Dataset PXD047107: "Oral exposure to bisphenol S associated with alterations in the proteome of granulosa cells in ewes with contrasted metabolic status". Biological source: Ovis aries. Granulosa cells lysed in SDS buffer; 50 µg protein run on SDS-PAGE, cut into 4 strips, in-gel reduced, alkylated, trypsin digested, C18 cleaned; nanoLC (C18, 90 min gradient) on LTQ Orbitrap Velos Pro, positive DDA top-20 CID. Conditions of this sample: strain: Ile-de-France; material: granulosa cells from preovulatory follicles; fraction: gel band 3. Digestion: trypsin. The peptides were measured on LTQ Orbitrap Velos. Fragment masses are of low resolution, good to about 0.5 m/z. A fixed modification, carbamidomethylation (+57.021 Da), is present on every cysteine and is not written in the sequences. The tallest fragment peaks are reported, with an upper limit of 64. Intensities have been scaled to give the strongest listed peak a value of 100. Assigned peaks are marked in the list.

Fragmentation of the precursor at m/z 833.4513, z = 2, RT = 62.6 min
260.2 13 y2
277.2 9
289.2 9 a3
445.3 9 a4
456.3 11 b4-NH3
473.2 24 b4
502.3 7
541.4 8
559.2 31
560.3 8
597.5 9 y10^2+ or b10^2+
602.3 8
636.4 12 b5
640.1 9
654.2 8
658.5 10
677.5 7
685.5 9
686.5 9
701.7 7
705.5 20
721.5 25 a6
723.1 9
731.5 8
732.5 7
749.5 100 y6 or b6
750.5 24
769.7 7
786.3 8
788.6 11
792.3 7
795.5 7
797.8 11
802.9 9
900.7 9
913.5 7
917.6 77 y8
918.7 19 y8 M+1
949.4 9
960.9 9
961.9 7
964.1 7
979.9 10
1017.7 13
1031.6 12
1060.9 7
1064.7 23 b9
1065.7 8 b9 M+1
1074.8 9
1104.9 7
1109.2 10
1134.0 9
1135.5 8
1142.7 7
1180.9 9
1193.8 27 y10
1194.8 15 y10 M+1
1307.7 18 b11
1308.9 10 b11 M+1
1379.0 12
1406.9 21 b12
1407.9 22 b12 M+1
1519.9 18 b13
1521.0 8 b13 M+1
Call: TTNRYLPAFENVLK
Est. probability: 99%
Not ruled out: none
Modifications: none | Formula: C76H120N20O22 | Error: -0.3 ppm | Share of listed intensity explained: 53% | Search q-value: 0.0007 | Residues whose order the peaks leave open: T1-R4, P7-F9, E10-N11